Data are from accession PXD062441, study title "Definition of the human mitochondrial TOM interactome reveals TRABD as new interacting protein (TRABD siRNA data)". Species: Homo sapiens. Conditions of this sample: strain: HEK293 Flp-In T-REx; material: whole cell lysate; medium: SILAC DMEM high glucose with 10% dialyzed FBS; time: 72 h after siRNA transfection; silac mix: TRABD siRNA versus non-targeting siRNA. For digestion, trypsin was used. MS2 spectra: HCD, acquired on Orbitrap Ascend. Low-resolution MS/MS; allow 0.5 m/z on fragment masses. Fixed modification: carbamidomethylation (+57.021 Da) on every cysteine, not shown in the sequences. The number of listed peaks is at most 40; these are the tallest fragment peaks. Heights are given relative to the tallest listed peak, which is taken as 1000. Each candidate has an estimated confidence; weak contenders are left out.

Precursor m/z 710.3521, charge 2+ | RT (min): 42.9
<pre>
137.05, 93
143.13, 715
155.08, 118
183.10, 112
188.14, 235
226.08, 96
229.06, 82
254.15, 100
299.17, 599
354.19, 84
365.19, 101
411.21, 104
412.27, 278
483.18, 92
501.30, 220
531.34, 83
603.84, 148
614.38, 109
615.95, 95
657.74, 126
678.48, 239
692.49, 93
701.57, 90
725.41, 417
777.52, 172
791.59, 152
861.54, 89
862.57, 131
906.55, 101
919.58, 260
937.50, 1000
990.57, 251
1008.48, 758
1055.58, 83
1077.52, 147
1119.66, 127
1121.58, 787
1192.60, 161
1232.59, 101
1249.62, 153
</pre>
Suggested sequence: LNDGNEYLFQAK(+8)
Match probability: 90%
Mods: a heavy SILAC label on K12
Calculated monoisotopic mass: 1418.6921 Da
Protein: Spectrin beta chain, non-erythrocytic 1 (SPTBN1, Q01082)
Residues: 2279-2290
Precursor neutral mass: 1418.690 Da
Peaks accounted for:
| m/z | ion |
|---|---|
| 137.05 | y1-H2O |
| 155.08 | y1 |
| 226.08 | y2 |
| 354.19 | y3 |
| 501.30 | y4 |
| 614.38 | y5 |
| 701.57 | precursor-H2O^2+ |
| 777.52 | y6 |
| 906.55 | y7 |
| 1077.52 | y9 |
| 1192.60 | y10 |